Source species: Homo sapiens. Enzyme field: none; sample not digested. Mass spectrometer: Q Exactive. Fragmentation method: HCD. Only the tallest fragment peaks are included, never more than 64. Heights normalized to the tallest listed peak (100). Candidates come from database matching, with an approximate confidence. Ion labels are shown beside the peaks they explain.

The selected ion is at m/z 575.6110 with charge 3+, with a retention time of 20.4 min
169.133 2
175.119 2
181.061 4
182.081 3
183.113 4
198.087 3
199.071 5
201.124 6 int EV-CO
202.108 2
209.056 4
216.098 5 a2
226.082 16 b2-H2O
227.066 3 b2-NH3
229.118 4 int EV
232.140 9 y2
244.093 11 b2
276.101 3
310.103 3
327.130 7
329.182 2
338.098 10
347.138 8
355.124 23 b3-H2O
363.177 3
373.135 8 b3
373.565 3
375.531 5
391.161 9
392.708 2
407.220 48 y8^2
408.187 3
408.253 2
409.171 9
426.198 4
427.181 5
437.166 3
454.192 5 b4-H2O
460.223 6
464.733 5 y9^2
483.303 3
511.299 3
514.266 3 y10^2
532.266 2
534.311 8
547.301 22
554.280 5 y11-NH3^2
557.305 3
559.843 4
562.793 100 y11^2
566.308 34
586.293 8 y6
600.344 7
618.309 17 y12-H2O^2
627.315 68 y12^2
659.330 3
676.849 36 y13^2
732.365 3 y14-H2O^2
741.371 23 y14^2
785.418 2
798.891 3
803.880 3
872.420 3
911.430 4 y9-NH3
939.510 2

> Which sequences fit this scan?
1) ENEVEPVDARPAADRG (99%)

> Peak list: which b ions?
b2 and b3.

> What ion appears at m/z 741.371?
The signal at m/z 741.371 is annotated y14^2: the last 14 residues (EVEPVDARPAADRG), charge 2+.

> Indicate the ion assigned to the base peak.
The annotation at m/z 562.793 is y11^2, which stands for the last 11 residues (PVDARPAADRG), charge 2+.

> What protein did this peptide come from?
Amyloid-beta precursor protein (APP, P05067), residues 634 to 649.